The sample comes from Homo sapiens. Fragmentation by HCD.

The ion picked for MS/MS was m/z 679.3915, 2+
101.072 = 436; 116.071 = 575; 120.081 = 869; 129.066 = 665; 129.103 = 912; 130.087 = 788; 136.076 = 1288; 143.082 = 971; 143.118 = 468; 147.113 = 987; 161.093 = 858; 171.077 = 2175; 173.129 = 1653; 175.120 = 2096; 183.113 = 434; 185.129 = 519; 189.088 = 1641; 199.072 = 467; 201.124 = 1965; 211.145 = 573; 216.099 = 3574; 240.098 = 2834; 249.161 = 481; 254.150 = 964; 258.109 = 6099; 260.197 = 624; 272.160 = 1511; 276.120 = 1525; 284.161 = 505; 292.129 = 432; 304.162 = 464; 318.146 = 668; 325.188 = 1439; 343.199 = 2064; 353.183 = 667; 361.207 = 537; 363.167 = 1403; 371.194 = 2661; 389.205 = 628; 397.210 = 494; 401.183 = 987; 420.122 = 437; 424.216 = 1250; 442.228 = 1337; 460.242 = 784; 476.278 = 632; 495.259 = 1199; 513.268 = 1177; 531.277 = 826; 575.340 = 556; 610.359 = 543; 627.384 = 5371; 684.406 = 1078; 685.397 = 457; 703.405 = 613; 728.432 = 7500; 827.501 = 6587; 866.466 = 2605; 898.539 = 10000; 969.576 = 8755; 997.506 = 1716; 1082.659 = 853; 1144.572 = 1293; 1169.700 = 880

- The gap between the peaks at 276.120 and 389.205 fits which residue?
  The match is leucine or isoleucine (L/I): gap 113.085, residue mass 113.084.

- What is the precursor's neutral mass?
  1356.768 Da; that is (m/z − 1.00728) times 2.

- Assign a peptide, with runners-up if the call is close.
  STSLAAVTPIIER
ID confidence: 0.99

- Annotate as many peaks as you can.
  - 143.082: internal AA
- 161.093: a(2)
- 171.077: b(2)-H2O
- 173.129: internal SL-CO
- 175.120: y(1)
- 183.113: internal SL-H2O
- 185.129: internal LA
- 189.088: b(2)
- 201.124: internal SL
- 211.145: internal PI
- 254.150: internal SLA-H2O
- 258.109: b(3)-H2O
- 272.160: internal SLA
- 276.120: b(3)
- 304.162: y(2)
- 343.199: internal SLAA
- 361.207: a(4)
- 371.194: b(4)-H2O
- 389.205: b(4)
- 442.228: b(5)-H2O
- 460.242: b(5)
- 513.268: b(6)-H2O
- 531.277: b(6)
- 610.359: y(5)-NH3
- 627.384: y(5)
- 728.432: y(6)
- 827.501: y(7)
- 898.539: y(8)
- 969.576: y(9)
- 1082.659: y(10)
- 1169.700: y(11)